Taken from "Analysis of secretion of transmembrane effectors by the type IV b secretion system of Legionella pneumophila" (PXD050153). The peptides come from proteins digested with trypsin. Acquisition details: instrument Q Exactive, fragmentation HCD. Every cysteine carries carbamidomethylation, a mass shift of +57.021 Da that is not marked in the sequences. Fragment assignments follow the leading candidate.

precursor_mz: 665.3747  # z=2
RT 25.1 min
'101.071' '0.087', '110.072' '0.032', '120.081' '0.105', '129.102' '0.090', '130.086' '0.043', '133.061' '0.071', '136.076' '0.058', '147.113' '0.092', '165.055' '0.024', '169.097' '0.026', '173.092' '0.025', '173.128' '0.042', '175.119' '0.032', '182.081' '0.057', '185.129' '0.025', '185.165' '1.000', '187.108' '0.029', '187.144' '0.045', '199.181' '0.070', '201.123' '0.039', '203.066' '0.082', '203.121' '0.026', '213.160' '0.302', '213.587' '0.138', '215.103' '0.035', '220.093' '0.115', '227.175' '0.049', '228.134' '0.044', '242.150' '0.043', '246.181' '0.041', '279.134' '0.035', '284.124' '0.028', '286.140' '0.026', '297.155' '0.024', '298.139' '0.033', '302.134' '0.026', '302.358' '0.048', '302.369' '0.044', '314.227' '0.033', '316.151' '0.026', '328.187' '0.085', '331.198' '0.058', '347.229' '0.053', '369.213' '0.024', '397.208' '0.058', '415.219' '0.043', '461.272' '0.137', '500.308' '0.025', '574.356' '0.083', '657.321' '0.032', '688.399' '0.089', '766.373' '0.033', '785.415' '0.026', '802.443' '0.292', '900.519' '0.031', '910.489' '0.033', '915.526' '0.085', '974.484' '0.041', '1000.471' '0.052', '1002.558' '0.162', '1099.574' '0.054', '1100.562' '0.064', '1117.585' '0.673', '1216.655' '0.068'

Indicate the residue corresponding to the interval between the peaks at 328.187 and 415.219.
It works out to 87.032, which fits serine (S) (residue mass 87.032).

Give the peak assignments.
  185.165 a2
  1117.585 y10
  213.160 b2
  802.443 y7
  1002.558 y9
  461.272 y4
  147.113 y1
  129.102 y1-H2O
  688.399 y6
  328.187 b3
  915.526 y8
  574.356 y5
  203.066 internal DS
  1216.655 y11
  1100.562 y10-NH3
  397.208 b4-H2O
  1099.574 y10-H2O
  347.229 y3
  228.134 internal LN
  415.219 b4
  130.086 y1-NH3
  173.128 internal SL-CO
  246.181 y2
  201.123 internal SL
  215.103 internal VD
  298.139 internal DSL-H2O
  187.108 internal VD-CO
  284.124 internal VDS-H2O
  316.151 internal DSL
  785.415 y7-NH3
  302.134 internal VDS

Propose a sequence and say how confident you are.
#1 IVDSLNNINTVK (0.99)

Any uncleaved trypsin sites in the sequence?
None were missed.

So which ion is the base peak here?
The ion at m/z 185.165 is a2, corresponding to the first 2 residues (IV), charge 1+, minus CO.